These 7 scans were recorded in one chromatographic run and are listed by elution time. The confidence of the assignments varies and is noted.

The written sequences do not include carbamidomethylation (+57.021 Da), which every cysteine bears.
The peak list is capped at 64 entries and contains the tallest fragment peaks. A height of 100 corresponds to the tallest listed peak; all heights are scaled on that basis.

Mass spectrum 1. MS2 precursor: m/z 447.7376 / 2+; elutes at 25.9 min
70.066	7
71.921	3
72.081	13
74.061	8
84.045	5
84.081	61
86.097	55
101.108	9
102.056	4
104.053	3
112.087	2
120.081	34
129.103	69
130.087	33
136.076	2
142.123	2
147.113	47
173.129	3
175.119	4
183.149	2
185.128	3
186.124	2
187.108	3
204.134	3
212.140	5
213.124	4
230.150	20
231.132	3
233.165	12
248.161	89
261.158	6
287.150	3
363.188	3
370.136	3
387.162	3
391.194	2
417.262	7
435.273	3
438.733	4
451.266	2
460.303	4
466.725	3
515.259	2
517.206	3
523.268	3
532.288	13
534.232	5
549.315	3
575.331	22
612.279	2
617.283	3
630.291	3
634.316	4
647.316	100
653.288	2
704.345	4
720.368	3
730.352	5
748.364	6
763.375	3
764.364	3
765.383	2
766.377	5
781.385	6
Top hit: LFRDDTK
How sure: almost certain, 99%
Stretches of unproven order: none
Explained peaks: {"y(1)": 147.113, "y(2)": 248.161, "y(3)": 363.188, "y(5)": 634.316, "y(6)": 781.385, "y(6)++": 391.194, "b(2)": 261.158, "b(3)": 417.262, "b(4)": 532.288, "b(5)": 647.316, "b(6)": 748.364, "y(1)-H2O": 129.103, "y(1)-NH3": 130.087, "y(2)-H2O": 230.150, "y(2)-NH3": 231.132, "y(5)-NH3": 617.283, "y(6)-H2O": 763.375, "y(6)-NH3": 764.364, "b(4)-NH3": 515.259, "b(5)-NH3": 630.291, "b(6)-H2O": 730.352, "a(2)": 233.165, "a(6)": 720.368, "p-H2O++": 438.733, "RDD internal": 387.162, "FRDD internal": 534.232, "imm T": 74.061, "imm K-NH3": 84.081, "imm L/I": 86.097, "imm K": 101.108, "imm R-NH3": 112.087, "imm F": 120.081}

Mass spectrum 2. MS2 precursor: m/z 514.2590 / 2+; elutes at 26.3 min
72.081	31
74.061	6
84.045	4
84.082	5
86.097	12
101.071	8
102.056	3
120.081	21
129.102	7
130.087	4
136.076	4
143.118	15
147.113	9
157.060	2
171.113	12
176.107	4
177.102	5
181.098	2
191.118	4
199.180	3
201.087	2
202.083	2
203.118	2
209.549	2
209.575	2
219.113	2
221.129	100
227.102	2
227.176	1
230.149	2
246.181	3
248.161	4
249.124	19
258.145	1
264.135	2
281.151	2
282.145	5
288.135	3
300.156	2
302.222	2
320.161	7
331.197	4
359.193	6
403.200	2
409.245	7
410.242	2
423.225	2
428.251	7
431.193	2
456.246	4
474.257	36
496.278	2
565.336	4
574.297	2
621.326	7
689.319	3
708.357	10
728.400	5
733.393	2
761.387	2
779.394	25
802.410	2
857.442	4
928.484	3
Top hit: TFASFPT(+27.99)TK
How sure: highly likely, 85%
Stretches of unproven order: T1-F2, P6-T7
Explained peaks: {"y(1)": 147.113, "y(2)": 248.161, "y(4)": 474.257, "y(5)": 621.326, "y(6)": 708.357, "y(7)": 779.394, "b(2)": 249.124, "b(3)": 320.161, "y(1)-H2O": 129.102, "y(1)-NH3": 130.087, "y(2)-H2O": 230.149, "y(3)-H2O": 359.193, "y(4)-H2O": 456.246, "y(7)-H2O": 761.387, "a(1)": 74.061, "a(2)": 221.129, "FA-CO internal": 191.118, "FA internal": 219.113, "PT(+27.99) internal": 227.102, "ASFP internal": 403.200, "imm K-NH3": 84.082, "imm F": 120.081}

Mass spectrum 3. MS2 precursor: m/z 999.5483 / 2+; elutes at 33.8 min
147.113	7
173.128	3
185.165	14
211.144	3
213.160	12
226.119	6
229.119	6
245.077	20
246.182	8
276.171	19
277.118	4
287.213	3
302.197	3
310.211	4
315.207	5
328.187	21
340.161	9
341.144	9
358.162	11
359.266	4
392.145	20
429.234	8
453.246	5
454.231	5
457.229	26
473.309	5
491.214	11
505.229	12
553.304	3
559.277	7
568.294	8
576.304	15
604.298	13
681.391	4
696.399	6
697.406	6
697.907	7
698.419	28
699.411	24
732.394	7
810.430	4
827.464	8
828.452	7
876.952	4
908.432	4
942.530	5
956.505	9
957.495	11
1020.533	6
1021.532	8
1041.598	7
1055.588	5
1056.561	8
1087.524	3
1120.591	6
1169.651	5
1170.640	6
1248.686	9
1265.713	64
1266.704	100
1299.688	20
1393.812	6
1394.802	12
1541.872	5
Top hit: VLDEFKPLVEEPQ(+0.98)NLVK
How sure: highly likely, 90%
Not ruled out: VLDEFKPLVEEPQN(+0.98)LVK - less likely, 5%
Too few site-determining ions to place the modification firmly.
Stretches of unproven order: V1-L2, P12-Q13
Explained peaks (first sequence): {"y(1)": 147.113, "y(2)": 246.182, "y(3)": 359.266, "y(4)": 473.309, "y(6)": 699.411, "y(7)": 828.452, "y(8)": 957.495, "y(9)": 1056.561, "y(10)": 1169.651, "y(11)": 1266.704, "y(12)": 1394.802, "y(12)++": 697.907, "y(13)": 1541.872, "b(2)": 213.160, "b(3)": 328.187, "b(4)": 457.229, "b(5)": 604.298, "b(6)": 732.394, "b(8)": 942.530, "b(9)": 1041.598, "b(10)": 1170.640, "b(11)": 1299.688, "b(15)++": 876.952, "y(7)-H2O": 810.430, "y(11)-H2O": 1248.686, "a(2)": 185.165, "a(4)": 429.234, "a(5)": 576.304, "PL internal": 211.144, "LD internal": 229.119, "DE internal": 245.077, "FK internal": 276.171, "EF internal": 277.118, "PLV internal": 310.211, "PQ(+0.98)N internal": 341.144, "LDE internal": 358.162, "DEF internal": 392.145, "PQ(+0.98)NL internal": 454.231, "LDEF internal": 505.229}

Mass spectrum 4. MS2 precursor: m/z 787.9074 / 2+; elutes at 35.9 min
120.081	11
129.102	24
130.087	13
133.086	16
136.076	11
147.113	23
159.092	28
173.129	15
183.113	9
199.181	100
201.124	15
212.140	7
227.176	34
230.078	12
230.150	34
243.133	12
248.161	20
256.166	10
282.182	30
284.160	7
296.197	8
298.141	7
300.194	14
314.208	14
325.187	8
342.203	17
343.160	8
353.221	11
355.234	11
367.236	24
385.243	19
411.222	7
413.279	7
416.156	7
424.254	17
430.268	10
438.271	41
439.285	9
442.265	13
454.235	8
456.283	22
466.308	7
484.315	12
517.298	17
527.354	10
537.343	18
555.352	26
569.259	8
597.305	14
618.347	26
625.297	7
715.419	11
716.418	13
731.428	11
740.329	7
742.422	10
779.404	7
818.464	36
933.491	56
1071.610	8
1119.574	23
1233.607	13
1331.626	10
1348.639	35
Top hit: LLDNWDSLTSTVT(-18.01)K
How sure: about even, 50%
Not ruled out: LLDNWDSLTST(-18.01)VTK - less likely, 30%
Too few site-determining ions to place the modification firmly.
Explained peaks (first sequence): {"y(1)": 147.113, "y(2)": 230.150, "y(4)": 430.268, "y(5)": 517.298, "y(6)": 618.347, "y(7)": 731.428, "y(8)": 818.464, "y(9)": 933.491, "y(10)": 1119.574, "y(11)": 1233.607, "y(12)": 1348.639, "b(2)": 227.176, "b(3)": 342.203, "y(1)-H2O": 129.102, "y(1)-NH3": 130.087, "y(2)-H2O": 212.140, "b(5)-NH3": 625.297, "b(6)-NH3": 740.329, "a(2)": 199.181, "a(3)": 314.208, "SL-CO internal": 173.129, "VT(-18.01) internal": 183.113, "SL internal": 201.124, "DN internal": 230.078, "TVT(-18.01) internal": 284.160, "LDN internal": 343.160, "DNW internal": 416.156, "imm W": 159.092}

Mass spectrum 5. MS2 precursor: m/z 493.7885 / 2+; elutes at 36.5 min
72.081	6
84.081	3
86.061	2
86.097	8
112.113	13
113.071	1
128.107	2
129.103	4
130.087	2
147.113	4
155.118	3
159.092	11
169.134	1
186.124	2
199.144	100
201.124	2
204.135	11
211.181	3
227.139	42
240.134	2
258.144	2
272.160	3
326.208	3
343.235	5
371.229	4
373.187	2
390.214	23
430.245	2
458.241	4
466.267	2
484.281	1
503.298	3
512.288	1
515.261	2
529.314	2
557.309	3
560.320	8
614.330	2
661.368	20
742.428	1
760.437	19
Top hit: (+26.02)-SLVTGLWGK
How sure: more likely than not, 80%
Explained peaks: {"y(1)": 147.113, "y(2)": 204.135, "y(3)": 390.214, "y(4)": 503.298, "y(5)": 560.320, "y(6)": 661.368, "y(7)": 760.437, "b(2)": 227.139, "b(3)": 326.208, "b(5)": 484.281, "y(1)-H2O": 129.103, "y(1)-NH3": 130.087, "y(2)-H2O": 186.124, "y(3)-NH3": 373.187, "y(7)-H2O": 742.428, "b(5)-H2O": 466.267, "a(1)": 86.061, "a(2)": 199.144, "VT internal": 201.124, "VTG-H2O internal": 240.134, "VTG internal": 258.144, "TGL internal": 272.160, "LVTG internal": 371.229, "TGLW internal": 458.241, "imm V": 72.081, "imm K-NH3": 84.081, "imm L/I": 86.097, "imm W": 159.092}

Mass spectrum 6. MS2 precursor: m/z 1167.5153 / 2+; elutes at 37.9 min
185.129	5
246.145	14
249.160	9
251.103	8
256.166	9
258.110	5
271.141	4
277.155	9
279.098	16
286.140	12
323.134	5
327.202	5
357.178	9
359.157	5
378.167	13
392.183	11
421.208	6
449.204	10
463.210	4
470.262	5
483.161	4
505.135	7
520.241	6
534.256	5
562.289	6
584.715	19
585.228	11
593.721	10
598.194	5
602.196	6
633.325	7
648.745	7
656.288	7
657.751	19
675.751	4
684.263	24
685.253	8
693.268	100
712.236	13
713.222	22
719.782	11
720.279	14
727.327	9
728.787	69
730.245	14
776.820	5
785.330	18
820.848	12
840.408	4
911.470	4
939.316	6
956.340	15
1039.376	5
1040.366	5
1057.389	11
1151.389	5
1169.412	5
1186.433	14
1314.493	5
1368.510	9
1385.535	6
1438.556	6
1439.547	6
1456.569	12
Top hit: QPNCDDPETEQAALAAVDYIN
How sure: highly likely, 90%
Source protein: Alpha-2-HS-glycoprotein (AHSG, A0A384D8Z2)
Stretches of unproven order: Q1-D6, P7-E8, L14-Y19, I20-N21
Explained peaks: {"y(2)": 246.145, "b(6)": 730.245, "b(8)": 956.340, "b(9)": 1057.389, "b(10)": 1186.433, "b(11)": 1314.493, "b(12)": 1385.535, "b(13)": 1456.569, "y(3)-NH3": 392.183, "b(3)-NH3": 323.134, "b(4)-NH3": 483.161, "b(5)-NH3": 598.194, "b(6)-H2O": 712.236, "b(6)-NH3": 713.222, "b(8)-NH3": 939.316, "b(9)-H2O": 1039.376, "b(9)-NH3": 1040.366, "b(10)-NH3": 1169.412, "b(12)-NH3": 1368.510, "b(13)-H2O": 1438.556, "b(13)-NH3": 1439.547, "AAL internal": 256.166, "QAA internal": 271.141, "AVD internal": 286.140, "AALA internal": 327.202, "AAVD internal": 357.178, "TEQ internal": 359.157, "VDY internal": 378.167, "AVDY internal": 449.204, "NCDD internal": 505.135, "PETEQA internal": 656.288}

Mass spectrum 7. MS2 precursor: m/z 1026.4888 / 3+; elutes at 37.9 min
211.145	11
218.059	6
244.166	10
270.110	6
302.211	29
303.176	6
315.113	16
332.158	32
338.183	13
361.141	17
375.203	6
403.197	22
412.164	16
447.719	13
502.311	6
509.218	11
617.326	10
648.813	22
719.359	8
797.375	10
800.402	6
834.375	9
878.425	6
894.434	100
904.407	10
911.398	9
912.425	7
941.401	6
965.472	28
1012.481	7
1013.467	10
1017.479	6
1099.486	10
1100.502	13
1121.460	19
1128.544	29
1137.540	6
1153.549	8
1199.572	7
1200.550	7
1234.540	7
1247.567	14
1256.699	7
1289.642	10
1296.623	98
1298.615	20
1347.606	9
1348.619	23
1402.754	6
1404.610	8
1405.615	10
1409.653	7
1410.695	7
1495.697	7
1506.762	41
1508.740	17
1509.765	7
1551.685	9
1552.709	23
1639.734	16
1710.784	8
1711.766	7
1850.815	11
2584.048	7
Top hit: CGPPPPIDN(+0.98)GDITSFPLPAYAPGSSVEYR isolated at M+2
How sure: highly likely, 90%
Stretches of unproven order: C1-G2, P6-I7, N9-D11, T13-F15, P16-L17, G23-E27, Y28-R29
Explained peaks: {"y(2)": 338.183, "y(7)": 797.375, "y(8)": 894.434, "y(8)++": 447.719, "y(9)": 965.472, "y(10)": 1128.544, "y(11)": 1199.572, "y(12)": 1296.623, "y(12)++": 648.813, "y(14)": 1506.762, "b(2)": 218.059, "b(3)": 315.113, "b(4)": 412.164, "b(5)": 509.218, "b(7)": 719.359, "b(8)": 834.375, "b(11)": 1121.460, "b(12)": 1234.540, "b(14)-H2O": 1404.610, "b(15)-H2O": 1551.685, "PI internal": 211.145, "SFP internal": 332.158, "PAYA internal": 403.197, "PPPPID internal": 617.326, "b(14)-H2O isotope": 1405.615}

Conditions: The sample was prepared from Ursus arctos arctos. Sample details: material: blood plasma (EDTA); extract: 50K MWCO filter permeate. The peptides come from proteins digested with trypsin. Fragmentation: HCD; instrument: Q Exactive HF.